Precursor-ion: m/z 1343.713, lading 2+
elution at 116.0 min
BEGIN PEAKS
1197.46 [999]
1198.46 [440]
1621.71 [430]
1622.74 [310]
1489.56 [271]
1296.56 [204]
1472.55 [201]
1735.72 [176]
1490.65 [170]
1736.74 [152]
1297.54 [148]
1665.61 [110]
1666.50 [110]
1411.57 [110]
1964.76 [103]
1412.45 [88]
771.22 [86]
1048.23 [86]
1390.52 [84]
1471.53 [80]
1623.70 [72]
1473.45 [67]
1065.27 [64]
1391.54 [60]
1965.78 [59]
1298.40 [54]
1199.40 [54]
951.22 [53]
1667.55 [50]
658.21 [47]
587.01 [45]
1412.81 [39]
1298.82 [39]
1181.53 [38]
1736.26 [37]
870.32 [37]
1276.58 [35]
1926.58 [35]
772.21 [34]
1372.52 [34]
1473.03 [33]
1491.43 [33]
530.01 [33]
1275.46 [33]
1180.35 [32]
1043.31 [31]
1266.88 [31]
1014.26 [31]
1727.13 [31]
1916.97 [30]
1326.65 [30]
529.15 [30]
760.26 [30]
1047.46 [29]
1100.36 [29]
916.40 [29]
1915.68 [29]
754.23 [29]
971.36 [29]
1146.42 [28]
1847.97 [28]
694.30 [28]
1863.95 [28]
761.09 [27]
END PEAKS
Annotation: 587.01 y(5) | 658.21 y(6) | 694.30 a(7) | 754.23 y(7)-NH3 | 771.22 y(7) | 772.21 y(7) 13C | 870.32 y(8) | 951.22 b(9) | 971.36 y(9) | 1047.46 b(10)-H2O | 1048.23 b(10)-NH3 | 1065.27 b(10) | 1100.36 y(10) | 1180.35 y(11)-NH3 | 1197.46 y(11) | 1198.46 y(11) 13C | 1275.46 b(12) | 1296.56 y(12) | 1297.54 y(12) 13C | 1372.52 b(13)-H2O | 1390.52 b(13) | 1391.54 b(13) 13C | 1411.57 y(13) | 1412.45 y(13) 13C | 1471.53 b(14)-H2O | 1472.55 b(14)-NH3 | 1489.56 b(14) | 1490.65 b(14) 13C | 1621.71 y(15) | 1622.74 y(15) 13C | 1735.72 y(16) | 1863.95 y(17) | 1915.68 b(18) | 1964.76 y(18) | 1965.78 y(18) 13C
Leading candidate: GVGVYFVTQNPLDVPETVLAQLGNR (confidence 0.99)
Modified residues: none | Formula: C121H192N32O37 | Monoisotopic mass: 2685.4126 Da | Cleavages seen: 13 of 24 | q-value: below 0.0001 | Neutral mass: 2685.411 Da | Residues the ladder does not order: G1-V7, P11-L12, Q21-R25

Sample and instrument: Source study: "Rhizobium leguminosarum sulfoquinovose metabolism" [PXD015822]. Species of origin: Rhizobium cf. leguminosarum. Experimental condition: material: whole cell lysate; treatment: sulfoquinovose. Enzymatic digestion was performed using trypsin. Precursors were fragmented using CID; instrument: LTQ Orbitrap Elite. Fragment tolerance: 0.5 m/z.